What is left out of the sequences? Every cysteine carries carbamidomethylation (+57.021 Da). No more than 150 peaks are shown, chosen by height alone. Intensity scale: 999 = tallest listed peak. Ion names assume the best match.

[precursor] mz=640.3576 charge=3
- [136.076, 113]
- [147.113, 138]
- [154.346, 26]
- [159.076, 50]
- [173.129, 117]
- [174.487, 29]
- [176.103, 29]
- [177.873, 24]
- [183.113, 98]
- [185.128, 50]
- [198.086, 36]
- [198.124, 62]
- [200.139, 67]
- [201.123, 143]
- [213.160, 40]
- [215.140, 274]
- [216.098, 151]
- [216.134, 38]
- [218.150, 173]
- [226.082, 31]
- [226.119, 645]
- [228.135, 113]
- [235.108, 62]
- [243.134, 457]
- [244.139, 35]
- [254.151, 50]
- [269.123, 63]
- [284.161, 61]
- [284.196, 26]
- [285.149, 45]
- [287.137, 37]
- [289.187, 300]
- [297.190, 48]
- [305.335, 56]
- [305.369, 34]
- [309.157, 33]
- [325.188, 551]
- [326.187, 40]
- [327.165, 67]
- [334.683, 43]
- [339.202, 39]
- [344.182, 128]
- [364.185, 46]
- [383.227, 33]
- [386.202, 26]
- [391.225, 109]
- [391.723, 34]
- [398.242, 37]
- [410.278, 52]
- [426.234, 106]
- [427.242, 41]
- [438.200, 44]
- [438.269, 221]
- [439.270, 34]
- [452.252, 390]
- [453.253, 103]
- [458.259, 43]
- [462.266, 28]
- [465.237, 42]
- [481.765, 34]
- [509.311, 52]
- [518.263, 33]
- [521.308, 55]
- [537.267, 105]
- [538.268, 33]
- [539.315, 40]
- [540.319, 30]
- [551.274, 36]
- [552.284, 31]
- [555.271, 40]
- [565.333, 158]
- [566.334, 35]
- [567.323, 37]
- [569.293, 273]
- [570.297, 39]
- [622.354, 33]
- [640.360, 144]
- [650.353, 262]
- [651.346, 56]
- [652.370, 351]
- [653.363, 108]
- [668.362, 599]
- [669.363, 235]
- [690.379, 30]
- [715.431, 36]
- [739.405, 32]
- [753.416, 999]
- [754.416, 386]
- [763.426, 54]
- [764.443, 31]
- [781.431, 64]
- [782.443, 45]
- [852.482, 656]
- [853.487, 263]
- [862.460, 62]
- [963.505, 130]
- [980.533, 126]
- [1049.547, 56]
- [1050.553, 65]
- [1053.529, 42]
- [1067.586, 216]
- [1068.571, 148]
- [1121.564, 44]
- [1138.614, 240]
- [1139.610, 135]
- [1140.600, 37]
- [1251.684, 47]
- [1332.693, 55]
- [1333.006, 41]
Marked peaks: y1 +K at 147.11, y2 +A at 218.15, y3 +A at 289.19, y4 +Y at 452.25, y5 +L at 565.33, y6 +S at 652.37, y7 +T at 753.42, y9 +QV at 980.53, y11 +AS at 1138.61, y12 +I at 1251.68, b2 +IE at 243.13, b3 +T at 344.18, b5 +PQ at 569.29, b6 +V at 668.36, b8 +IA at 852.48, b10 +SQ at 1067.59, y2-H2O at 200.14, y2-NH3 at 201.12, y9-NH3 at 963.51, y9-H2O 2+ at 481.77, b5-H2O at 551.27, b6-H2O at 650.35, b7-H2O at 763.43, b10-NH3 at 1050.55, a2 at 215.14, internal AS at 159.08, internal IA at 185.13, internal SQ-H2O at 198.09, internal PQ-CO at 198.12, internal VI at 213.16, internal SQ at 216.10, internal PQ at 226.12, internal QV at 228.14, internal YA at 235.11, internal ASQ-H2O at 269.12, internal VIA at 284.20, internal ASQ at 287.14, internal TPQ-H2O at 309.16, internal PQV at 325.19, internal TPQ at 327.17, internal SLY at 364.19, internal ASQV at 386.20, internal TPQV at 426.23, internal PQVI at 438.27, internal TSLY at 465.24, internal PQVIA at 509.31, immonium Y at 136.08, b2 iso1 at 244.14, internal PQVI iso1 at 439.27, y4 iso1 at 453.25, y5 iso1 at 566.33, b5 iso1 at 570.30, b6 iso1 at 669.36, y7 iso1 at 754.42, b8 iso1 at 853.49, y11 iso1 at 1139.61
Candidate peptides:
#1 IETPQVIASQVTSLYAAK (very strong, 99%)
PTMs: none
Formula: C86H143N21O28
Calculated mass: 1918.0411 Da
Matched intensity: 79%
Bonds covered: 15 of 17
Measured neutral mass: 1918.051 Da

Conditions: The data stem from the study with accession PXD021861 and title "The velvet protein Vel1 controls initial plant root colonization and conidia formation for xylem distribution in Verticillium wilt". The material is from Verticillium dahliae JR2. Recorded for this sample: strain: JR2; material: vegetative mycelium; medium: potato dextrose medium; time: 72 h growth; extract: GFP-Trap affinity pull-down eluate. Cleavage enzyme: trypsin. MS2 spectra: HCD, acquired on Q Exactive HF.